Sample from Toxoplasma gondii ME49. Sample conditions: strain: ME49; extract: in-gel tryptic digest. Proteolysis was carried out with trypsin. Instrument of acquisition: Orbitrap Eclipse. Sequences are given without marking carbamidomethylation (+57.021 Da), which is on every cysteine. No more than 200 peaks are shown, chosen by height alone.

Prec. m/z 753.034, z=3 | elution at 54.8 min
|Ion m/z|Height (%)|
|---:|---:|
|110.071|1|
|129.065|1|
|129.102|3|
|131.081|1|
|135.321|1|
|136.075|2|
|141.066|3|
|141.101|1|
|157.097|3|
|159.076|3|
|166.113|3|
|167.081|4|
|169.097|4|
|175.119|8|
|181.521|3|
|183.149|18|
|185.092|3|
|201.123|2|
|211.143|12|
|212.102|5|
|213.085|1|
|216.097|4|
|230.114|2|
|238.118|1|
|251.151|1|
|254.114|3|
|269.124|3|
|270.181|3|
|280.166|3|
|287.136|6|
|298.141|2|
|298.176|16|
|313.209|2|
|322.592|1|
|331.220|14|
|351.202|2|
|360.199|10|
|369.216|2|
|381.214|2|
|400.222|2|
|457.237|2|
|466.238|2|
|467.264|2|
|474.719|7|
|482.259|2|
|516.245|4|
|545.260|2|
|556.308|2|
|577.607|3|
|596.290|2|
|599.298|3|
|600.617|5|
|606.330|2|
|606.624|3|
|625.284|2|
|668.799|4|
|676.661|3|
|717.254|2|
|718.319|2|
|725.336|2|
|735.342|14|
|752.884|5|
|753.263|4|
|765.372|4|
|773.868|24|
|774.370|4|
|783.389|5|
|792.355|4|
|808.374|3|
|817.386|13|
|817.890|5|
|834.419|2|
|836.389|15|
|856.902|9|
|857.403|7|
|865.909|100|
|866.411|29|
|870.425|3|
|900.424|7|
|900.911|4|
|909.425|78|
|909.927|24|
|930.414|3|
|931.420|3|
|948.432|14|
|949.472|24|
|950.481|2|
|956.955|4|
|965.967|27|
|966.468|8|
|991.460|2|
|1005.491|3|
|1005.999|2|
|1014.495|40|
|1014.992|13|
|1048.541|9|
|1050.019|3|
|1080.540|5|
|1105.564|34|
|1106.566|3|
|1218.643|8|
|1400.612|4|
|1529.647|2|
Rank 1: ASAPLSPSPLSSVDCGPSTDRR, probability 99%
Modifications: only the fixed ones
Backbone bonds with an ion: 13 of 21
Order taken from the database: A1-S2, S12-D14, C15-D20
Peak assignments: a2 131.081 | b2-H2O 141.066 | int. AP-CO 141.101 | int. SP-CO 157.097 | b2 159.076 | y2++ 166.113 | int. SP-H2O 167.081 | int. AP 169.097 | y1 175.119 | int. PL-CO 183.149 | int. SP 185.092 | int. LS 201.123 | int. PL 211.143 | b3-H2O 212.102 | b3 230.114 | int. PLS-H2O 280.166 | int. PLS 298.176 | y2-H2O 313.209 | y2 331.220 | int. SAPL 369.216 | y8++ 474.719 | int. PLSPS 482.259 | b7-H2O 606.330 | y11++ 625.284 | y12++ 668.799 | y19+++ 676.661 | y13++ 725.336 | y14++ 773.868 | y14++ isotope 774.370 | y15-H2O++ 808.374 | y15++ 817.386 | y15++ isotope 817.890 | y16-H2O++ 856.902 | y16-H2O++ isotope 857.403 | y16++ 865.909 | y16++ isotope 866.411 | y17-H2O++ 900.424 | y17-NH3++ 900.911 | y17++ 909.425 | y17++ isotope 909.927 | y8-H2O 930.414 | y8-H2O isotope 931.420 | y8 948.432 | y18-H2O++ 956.955 | y18++ 965.967 | y18++ isotope 966.468 | y19-H2O++ 1005.491 | y19-H2O++ isotope 1005.999 | y19++ 1014.495 | y19++ isotope 1014.992 | y20++ 1050.019